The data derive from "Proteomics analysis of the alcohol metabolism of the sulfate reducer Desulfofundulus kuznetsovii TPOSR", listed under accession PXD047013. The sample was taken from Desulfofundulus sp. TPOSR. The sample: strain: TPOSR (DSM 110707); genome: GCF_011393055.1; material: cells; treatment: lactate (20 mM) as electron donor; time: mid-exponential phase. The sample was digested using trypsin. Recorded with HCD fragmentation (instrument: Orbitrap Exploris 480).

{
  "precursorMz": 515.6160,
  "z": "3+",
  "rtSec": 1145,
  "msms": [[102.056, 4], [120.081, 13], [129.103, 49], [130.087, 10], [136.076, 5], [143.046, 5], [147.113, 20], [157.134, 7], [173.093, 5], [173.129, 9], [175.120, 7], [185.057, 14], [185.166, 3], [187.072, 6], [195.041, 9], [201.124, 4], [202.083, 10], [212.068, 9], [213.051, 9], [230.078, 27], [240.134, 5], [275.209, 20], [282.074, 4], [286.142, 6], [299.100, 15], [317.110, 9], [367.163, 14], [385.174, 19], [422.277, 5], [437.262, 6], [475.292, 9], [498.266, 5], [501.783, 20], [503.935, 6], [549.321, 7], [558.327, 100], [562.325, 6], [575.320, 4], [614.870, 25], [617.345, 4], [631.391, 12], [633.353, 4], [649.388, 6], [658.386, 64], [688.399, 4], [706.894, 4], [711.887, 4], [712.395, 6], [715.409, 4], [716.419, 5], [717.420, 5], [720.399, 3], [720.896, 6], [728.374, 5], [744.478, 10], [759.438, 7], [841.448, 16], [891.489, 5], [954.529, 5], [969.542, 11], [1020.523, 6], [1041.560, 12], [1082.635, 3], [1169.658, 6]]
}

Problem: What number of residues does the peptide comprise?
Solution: Residues: 13.

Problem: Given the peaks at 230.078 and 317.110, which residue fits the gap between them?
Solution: With a residue mass of 87.032, serine (S) matches the gap of 87.032.

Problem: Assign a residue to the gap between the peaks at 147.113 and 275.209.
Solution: For a gap of 128.096, the match is lysine (K), with residue mass 128.095.

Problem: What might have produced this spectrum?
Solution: DNSILEREIAEKK
Conf.: secure, 99%

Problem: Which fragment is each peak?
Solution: [(102.056, "imm E"), (129.103, "y1-H2O"), (130.087, "y1-NH3"), (147.113, "y1"), (173.129, "int. SI-CO"), (201.124, "int. SI"), (202.083, "a2"), (212.068, "b2-H2O"), (213.051, "b2-NH3"), (230.078, "b2"), (275.209, "y2"), (299.100, "b3-H2O"), (317.110, "b3"), (437.262, "y7²⁺"), (475.292, "y4"), (501.783, "y8²⁺"), (549.321, "y9-H2O²⁺"), (558.327, "y9²⁺"), (614.870, "y10²⁺"), (658.386, "y11²⁺"), (706.894, "y12-NH3²⁺"), (715.409, "y12²⁺"), (717.420, "y6")]

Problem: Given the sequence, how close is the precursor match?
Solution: Calculation gives m/z 515.6141, hence an error of +3.6 ppm.

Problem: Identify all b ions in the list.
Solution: b2 and b3.

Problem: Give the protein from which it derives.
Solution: DNA segregation ATPase FtsK/SpoIIIE, S-DNA-T family (SAMN02745219_00374, A0A1M6BB59, Desulfofundulus thermosubterraneus), residues 276 to 288.

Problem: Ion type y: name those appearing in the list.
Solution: y1, y2, y4, y6, y7, y8, y9, y10, y11 and y12.